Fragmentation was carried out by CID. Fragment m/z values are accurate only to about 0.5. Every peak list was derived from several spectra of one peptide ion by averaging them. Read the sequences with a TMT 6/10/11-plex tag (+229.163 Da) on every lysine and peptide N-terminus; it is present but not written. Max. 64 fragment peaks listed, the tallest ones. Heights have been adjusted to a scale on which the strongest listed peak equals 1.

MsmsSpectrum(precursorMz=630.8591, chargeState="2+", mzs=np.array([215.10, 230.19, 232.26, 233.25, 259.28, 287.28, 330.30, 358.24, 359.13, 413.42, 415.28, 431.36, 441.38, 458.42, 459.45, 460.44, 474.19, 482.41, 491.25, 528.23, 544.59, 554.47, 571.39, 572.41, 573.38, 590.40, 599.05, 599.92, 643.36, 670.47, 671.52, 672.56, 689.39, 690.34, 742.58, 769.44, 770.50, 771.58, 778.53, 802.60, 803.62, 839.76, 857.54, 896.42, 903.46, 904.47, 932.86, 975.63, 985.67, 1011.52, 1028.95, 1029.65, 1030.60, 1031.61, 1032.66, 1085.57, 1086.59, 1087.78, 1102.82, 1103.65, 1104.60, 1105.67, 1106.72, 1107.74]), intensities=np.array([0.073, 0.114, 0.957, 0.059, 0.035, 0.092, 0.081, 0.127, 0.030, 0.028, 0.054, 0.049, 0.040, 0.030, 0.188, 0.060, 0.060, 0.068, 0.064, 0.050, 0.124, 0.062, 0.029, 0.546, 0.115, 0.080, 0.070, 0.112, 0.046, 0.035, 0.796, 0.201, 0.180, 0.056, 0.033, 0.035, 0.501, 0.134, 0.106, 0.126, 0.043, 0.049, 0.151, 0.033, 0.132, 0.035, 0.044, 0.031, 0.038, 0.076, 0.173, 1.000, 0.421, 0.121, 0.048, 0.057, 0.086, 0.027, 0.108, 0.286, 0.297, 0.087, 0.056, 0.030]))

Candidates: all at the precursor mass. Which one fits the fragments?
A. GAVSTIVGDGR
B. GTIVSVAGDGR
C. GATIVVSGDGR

Option C. b and y ions matched: 9 for A, 6 for B and 15 for C.

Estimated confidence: 0.99
Annotation: y2-NH3 at 215.10, y2 at 232.26, a1 at 259.28, b1 at 287.28, a2 at 330.30, b2 at 358.24, b2 M+1 at 359.13, a3 at 431.36, b3-H2O at 441.38, b3 at 459.45, b3 M+1 at 460.44, y5-NH3 at 474.19, y5 at 491.25, b4-H2O at 554.47, b4 at 572.41, b4 M+1 at 573.38, y6 at 590.40, b5 at 671.52, b5 M+1 at 672.56, y7 at 689.39, y7 M+1 at 690.34, a6 at 742.58, b6 at 770.50, b6 M+1 at 771.58, y8 at 802.60, y8 M+1 at 803.62, b7 at 857.54, y9 at 903.46, y9 M+1 at 904.47, b9 at 1029.65, b9 M+1 at 1030.60, b10 at 1086.59, b10 M+1 at 1087.78